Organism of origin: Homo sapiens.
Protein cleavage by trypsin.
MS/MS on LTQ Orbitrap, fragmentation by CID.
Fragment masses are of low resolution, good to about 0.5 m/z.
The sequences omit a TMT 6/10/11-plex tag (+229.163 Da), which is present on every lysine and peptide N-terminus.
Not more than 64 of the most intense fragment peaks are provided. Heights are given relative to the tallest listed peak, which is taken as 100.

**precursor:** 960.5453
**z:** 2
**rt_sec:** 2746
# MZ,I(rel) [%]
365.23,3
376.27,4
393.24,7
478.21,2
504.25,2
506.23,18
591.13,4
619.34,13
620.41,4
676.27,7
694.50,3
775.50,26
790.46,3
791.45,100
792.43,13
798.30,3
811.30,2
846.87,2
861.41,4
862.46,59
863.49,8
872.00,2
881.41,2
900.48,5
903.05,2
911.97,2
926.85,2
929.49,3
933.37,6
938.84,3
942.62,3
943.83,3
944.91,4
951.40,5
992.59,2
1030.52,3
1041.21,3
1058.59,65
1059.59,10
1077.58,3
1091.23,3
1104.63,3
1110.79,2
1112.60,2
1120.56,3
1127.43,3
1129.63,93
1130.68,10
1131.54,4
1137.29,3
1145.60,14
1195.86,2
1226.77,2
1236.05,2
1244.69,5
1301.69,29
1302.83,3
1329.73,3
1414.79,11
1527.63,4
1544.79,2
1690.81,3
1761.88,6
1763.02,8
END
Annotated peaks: y1 376.27; y2 504.25; y5 775.50; y8 1058.59; y9 1129.63; y10 1244.69; y11 1301.69; y12 1414.79; b1 393.24; b2 506.23; b3 619.34; b4 676.27; b5 791.45; b9 1145.60; b11 1329.73; b13 1544.79; y9-17 1112.60; y10-18 1226.77; a1 365.23; y6 or b6 862.46; b3 isotope 620.41; b5 isotope 792.43; y8 isotope 1059.59; y9 isotope 1130.68; y11 isotope 1302.83
Candidate: YLLGDAPVSPSSQK (confidence 99%)
Modified residues: only the fixed ones | Formula: C81[13C]8H144N18[15N]2O26 | Precursor error: -0.5 ppm | Share of listed intensity explained: 79% | Bond coverage: 10 of 13 | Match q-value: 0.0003 | Precursor neutral mass: 1919.076 Da | Stretches of unproven order: P7-S9, P10-S11